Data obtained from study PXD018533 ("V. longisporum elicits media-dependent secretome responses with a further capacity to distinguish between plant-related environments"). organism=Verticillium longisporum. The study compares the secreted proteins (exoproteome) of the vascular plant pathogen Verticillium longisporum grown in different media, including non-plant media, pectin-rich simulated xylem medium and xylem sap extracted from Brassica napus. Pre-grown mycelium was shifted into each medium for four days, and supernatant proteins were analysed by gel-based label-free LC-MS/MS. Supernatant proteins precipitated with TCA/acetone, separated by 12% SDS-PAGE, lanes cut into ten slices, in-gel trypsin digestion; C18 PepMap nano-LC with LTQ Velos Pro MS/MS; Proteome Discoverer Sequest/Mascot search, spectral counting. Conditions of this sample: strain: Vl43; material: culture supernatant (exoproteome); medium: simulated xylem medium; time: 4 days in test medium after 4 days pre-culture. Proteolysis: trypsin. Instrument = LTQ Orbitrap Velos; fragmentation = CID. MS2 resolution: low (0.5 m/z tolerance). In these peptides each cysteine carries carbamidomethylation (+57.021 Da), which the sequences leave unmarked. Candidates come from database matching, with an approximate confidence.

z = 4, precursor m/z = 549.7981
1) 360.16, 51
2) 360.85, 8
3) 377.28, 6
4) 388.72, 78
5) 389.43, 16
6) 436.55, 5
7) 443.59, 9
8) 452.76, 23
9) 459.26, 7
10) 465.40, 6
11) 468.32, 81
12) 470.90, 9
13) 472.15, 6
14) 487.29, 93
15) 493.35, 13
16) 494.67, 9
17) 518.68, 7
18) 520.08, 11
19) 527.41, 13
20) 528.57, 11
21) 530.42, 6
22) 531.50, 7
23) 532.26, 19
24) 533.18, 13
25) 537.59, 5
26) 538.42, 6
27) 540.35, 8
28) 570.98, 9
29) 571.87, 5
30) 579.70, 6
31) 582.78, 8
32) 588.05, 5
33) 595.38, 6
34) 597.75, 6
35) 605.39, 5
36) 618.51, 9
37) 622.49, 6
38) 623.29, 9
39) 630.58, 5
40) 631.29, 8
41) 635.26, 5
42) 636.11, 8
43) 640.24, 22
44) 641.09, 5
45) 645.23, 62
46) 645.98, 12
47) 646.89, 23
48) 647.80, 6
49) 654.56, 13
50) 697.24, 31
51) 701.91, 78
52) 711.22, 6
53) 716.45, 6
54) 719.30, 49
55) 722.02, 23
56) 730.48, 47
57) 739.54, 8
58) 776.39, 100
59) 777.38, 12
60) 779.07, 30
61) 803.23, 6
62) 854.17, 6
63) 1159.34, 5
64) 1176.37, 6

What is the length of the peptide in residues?
20 residues in total.

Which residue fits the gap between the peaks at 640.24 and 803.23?
Peak-to-peak difference 162.99; matches tyrosine (Y), residue mass 163.06.

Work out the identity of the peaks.
y4 = 459.26 | y6 = 719.30 | y6++ = 360.16 | y7 = 776.39 | y7++ = 388.72 | y10++ = 582.78 | y11++ = 618.51 | y12++ = 646.89 | y13++ = 697.24 | b5 = 527.41 | b6 = 640.24 | b7 = 803.23 | b8++ = 452.76 | b12++ = 654.56 | b14++ = 739.54 | y5-NH3 = 605.39 | b6-NH3 = 623.29 | b12-H2O++ = 645.23 | b13-H2O++ = 701.91 | b14-H2O++ = 730.48 | y14++ or b15-H2O++ = 779.07 | b6 isotope = 641.09 | y7 isotope = 777.38

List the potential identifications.
LANDLLYTGAQFLGPYALQK [0.99]

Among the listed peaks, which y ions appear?
y4, y6, y7, y10, y11, y12 and y13.

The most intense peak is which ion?
At m/z 776.39: y7, corresponding to the last 7 residues (GPYALQK), charge 1+.